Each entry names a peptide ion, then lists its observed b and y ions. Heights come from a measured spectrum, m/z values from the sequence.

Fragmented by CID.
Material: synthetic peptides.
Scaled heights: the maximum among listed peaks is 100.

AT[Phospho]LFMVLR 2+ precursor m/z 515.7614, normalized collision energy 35
175.119 25 y1
253.058 13 b2
259.660 9 y4++
288.203 87 y2
366.142 11 b3
387.271 58 y3
389.736 16 y6++
480.243 12 y7++
644.251 13 b5
665.380 100 y5
743.320 7 b6
778.464 42 y6
856.404 9 b7
959.478 1 y7

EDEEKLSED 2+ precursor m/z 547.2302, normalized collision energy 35
245.077 70 b2
263.087 36 y2
350.119 60 y3
360.674 4 y6++
374.119 6 b3
416.190 14 b7++
425.195 12 y7++
463.203 94 y4
480.711 78 b8++
482.709 24 y8++
503.162 100 b4
591.298 82 y5
631.257 8 b5
720.341 44 y6
744.341 16 b6
831.373 24 b7
849.384 24 y7
960.416 14 b8
964.411 2 y8

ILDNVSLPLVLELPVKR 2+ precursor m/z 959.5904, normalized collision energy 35
456.245 1 b4
499.335 10 y4
555.314 4 b5
582.379 3 y10++
612.419 11 y5
638.921 2 y11++
642.346 3 b6
682.437 3 y12++
731.971 1 y13++
741.462 9 y6
755.430 5 b7
788.993 11 y14++
846.506 7 y15++
854.546 19 y7
903.048 2 y16++
953.614 2 y8
1064.635 2 b10
1066.698 3 y9
1163.751 100 y10
1276.835 10 y11
1306.762 1 b12
1363.867 27 y12
1462.936 1 y13

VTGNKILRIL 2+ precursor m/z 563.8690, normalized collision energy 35
201.123 5 b2
258.145 5 b3
314.231 5 y5++
372.188 5 b4
401.287 21 y3
435.300 3 y7++
441.780 44 b8++
463.811 38 y8++
498.322 36 b9++
500.283 8 b5
514.371 100 y4
613.367 10 b6
627.455 54 y5
726.451 8 b7
755.550 13 y6
869.593 10 y7
926.615 15 y8

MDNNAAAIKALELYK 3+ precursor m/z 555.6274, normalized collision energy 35
247.075 7 b2
310.176 9 y2
361.118 2 b3
423.260 10 y3
432.763 2 y7++
465.229 3 b9++
500.748 2 b10++
546.198 19 b5
617.235 11 b6
621.811 2 b12++
652.882 11 y12++
665.387 20 y5
678.353 1 b13++
688.272 3 b7
709.904 34 y13++
736.424 36 y6
759.885 4 b14++
767.417 100 y14++

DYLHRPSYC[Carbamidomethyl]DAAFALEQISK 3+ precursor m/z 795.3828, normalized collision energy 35
234.145 6 y2
238.147 1 y4++
343.174 4 b5++
347.229 9 y3
359.211 6 y6++
392.182 3 b3
394.729 3 y7++
435.217 1 b7++
468.263 3 y8++
475.287 17 y4
503.782 4 y9++
516.749 5 b8++
529.241 12 b4
539.301 15 y10++
596.764 18 b9++
604.330 22 y5
654.277 29 b10++
676.829 9 y12++
685.342 31 b5
689.796 38 b11++
717.414 44 y6
725.314 100 b12++
758.361 21 y13++
782.394 10 b6
788.451 50 y7
798.849 5 b13++
801.877 3 y14++
834.367 45 b14++
850.403 24 y15++
869.426 9 b7
890.909 14 b15++
928.454 14 y16++
935.520 53 y8
955.431 23 b16++
996.983 36 y17++
1006.557 29 y9
1019.460 24 b17++
1032.490 9 b8
1053.526 23 y18++
1076.002 14 b18++
1077.594 26 y10
1119.518 22 b19++
1135.057 6 y19++
1192.520 8 b9
1307.547 3 b10
1352.651 4 y12
1378.584 3 b11
1449.622 4 b12
1515.715 3 y13
1909.854 1 b16

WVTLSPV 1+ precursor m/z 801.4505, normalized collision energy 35
286.155 3 b2
302.171 6 y3
387.203 5 b3
415.255 3 y4
500.287 6 b4
516.303 7 y5
587.319 100 b5
684.372 34 b6